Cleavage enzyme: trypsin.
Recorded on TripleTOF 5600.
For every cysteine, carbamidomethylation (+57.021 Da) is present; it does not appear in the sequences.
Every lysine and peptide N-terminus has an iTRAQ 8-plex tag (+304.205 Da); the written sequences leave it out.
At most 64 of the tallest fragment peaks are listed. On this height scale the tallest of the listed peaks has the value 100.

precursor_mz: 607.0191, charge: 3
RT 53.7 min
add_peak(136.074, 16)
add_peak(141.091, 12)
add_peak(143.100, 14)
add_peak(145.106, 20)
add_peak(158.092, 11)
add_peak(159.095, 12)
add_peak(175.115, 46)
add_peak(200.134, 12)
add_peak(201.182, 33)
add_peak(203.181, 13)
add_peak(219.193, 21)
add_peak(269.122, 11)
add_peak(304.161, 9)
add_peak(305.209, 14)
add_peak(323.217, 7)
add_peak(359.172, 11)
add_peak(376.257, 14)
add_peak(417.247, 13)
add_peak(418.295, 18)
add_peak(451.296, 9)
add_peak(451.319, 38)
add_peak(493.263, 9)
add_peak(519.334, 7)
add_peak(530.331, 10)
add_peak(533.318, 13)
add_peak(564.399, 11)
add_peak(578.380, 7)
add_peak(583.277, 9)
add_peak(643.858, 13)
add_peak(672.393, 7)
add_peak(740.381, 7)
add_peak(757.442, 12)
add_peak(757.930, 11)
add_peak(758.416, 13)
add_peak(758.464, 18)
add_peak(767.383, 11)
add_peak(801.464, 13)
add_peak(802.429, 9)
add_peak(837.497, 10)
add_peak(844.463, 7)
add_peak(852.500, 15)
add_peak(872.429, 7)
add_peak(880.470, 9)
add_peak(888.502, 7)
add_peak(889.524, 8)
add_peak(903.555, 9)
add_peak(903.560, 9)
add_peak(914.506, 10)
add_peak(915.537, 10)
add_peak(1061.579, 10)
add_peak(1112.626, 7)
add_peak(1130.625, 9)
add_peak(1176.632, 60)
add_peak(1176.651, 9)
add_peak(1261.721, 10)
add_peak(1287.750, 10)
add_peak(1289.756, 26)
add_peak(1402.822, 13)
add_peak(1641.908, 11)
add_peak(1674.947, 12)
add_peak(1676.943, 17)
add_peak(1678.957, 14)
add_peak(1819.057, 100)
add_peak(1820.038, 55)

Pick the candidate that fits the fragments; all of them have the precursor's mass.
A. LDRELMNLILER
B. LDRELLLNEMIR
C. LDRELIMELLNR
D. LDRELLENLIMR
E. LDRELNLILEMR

Chosen: A (LDRELMNLILER).

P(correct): 0.99
Peak labels:
* 158.092 = y_1-NH3
* 304.161 = y_2
* 359.172 = internal LMN
* 417.247 = y_3
* 418.295 = b_1
* 530.331 = y_4
* 533.318 = b_2
* 643.858 = y_10^2+
* 672.393 = b_3-NH3
* 757.442 = y_6
* 888.502 = y_7
* 1112.626 = y_9-H2O
* 1130.625 = y_9
* 1176.632 = b_7
* 1402.822 = b_9